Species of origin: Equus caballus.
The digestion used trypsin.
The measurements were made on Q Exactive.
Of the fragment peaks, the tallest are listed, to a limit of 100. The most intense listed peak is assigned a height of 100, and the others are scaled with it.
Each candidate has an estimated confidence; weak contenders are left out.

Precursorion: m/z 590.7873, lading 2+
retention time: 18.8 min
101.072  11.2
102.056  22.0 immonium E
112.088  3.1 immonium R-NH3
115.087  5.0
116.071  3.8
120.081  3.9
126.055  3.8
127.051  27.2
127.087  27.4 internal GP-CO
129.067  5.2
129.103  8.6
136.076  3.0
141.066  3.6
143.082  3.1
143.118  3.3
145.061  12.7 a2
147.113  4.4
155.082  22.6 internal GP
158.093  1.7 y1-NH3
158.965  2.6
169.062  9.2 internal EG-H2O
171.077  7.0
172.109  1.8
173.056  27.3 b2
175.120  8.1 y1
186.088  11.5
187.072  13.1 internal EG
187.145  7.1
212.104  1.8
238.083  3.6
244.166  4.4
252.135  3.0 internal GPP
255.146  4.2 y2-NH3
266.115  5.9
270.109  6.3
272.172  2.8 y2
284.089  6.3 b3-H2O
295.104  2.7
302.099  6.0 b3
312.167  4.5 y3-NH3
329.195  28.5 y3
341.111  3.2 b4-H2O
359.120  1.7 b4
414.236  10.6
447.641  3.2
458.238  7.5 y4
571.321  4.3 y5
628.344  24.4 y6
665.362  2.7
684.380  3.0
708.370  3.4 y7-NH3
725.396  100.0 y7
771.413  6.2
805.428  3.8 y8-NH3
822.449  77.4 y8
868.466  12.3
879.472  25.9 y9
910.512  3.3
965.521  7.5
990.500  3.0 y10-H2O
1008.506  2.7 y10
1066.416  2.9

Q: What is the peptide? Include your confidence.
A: GDEGPPGLEGPR [0.99]